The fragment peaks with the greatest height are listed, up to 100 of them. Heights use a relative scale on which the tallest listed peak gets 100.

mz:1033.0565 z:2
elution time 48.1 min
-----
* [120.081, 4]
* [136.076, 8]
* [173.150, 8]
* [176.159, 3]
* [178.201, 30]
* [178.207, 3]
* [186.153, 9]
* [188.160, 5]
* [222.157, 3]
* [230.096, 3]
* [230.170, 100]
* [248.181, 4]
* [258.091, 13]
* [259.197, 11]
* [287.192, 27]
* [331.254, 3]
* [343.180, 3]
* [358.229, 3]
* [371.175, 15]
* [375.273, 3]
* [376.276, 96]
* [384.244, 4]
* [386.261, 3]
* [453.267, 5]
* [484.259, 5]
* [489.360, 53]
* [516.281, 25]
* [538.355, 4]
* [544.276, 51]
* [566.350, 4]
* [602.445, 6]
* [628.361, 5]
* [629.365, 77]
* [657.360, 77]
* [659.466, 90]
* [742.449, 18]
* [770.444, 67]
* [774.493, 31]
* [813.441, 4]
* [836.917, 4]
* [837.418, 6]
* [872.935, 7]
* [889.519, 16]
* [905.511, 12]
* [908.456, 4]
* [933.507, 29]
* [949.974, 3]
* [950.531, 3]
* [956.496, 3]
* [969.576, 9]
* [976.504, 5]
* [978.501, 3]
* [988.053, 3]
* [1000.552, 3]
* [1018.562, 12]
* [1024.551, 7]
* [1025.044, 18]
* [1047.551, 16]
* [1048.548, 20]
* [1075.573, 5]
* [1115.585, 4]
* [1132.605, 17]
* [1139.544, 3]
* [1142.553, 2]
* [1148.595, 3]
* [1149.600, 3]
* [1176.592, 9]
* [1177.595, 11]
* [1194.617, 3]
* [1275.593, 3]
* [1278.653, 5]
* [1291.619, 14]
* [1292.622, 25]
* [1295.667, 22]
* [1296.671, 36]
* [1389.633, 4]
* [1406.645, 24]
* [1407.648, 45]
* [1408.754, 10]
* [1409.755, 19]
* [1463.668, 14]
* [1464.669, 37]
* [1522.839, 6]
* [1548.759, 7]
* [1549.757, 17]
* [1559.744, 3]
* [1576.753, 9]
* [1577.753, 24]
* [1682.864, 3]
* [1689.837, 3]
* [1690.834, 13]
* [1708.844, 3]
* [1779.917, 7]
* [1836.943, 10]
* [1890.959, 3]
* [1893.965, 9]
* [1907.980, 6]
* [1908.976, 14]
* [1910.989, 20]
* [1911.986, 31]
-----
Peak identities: 136.076: Imm-Y; 230.096: internal PC[+57.0215]-CO; 230.170: tag ion; 258.091: internal PC[+57.0215]; 259.197: a1; 287.192: b1; 371.175: internal PC[+57.0215]I; 376.276: y1; 384.244: b2; 484.259: internal PC[+57.0215]II; 489.360: y2; 516.281: a3; 544.276: b3; 602.445: y3; 629.365: a4; 657.360: b4; 659.466: y4; 742.449: a5; 770.444: b5; 774.493: y5; 889.519: y6; 905.511: a6; 933.507: b6; 1000.552: y7-H2O; 1018.562: y7; 1024.551: precursor-NH3 2+; 1047.551: b7; 1048.548: b7 13C; 1115.585: y8-NH3; 1132.605: y8; 1148.595: a8; 1149.600: a8 13C; 1176.592: b8; 1177.595: b8 13C; 1278.653: y9-NH3; 1291.619: b9; 1295.667: y9; 1406.645: b10; 1408.754: y10; 1463.668: b11; 1548.759: a12; 1576.753: b12; 1689.837: b13
What it could be:
* [+229.1629]-GPC[+57.0215]IIYNEDN[+0.9840]GIIK[+229.1629] [very strong]
Formula: C86[13C]8H151N19[15N]2O28S; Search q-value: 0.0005; Protein match: Large ribosomal subunit protein uL4 (Rpl4, Q9D8E6); Residues: 206-219; Observed mass: 2064.098 Da; Order not shown by the fragments: none

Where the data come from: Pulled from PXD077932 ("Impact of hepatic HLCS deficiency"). The sample material stems from Mus musculus. The sample: run type: fraction series; material: liver; genotype: Hlcs floxed; time: 24 h fasted; tmt mix: eGFP-injected control and iCre-injected Hlcs liver knockout; fraction: 1. Enzyme used for proteolysis: trypsin. Recorded with HCD fragmentation (instrument: Orbitrap Fusion Lumos).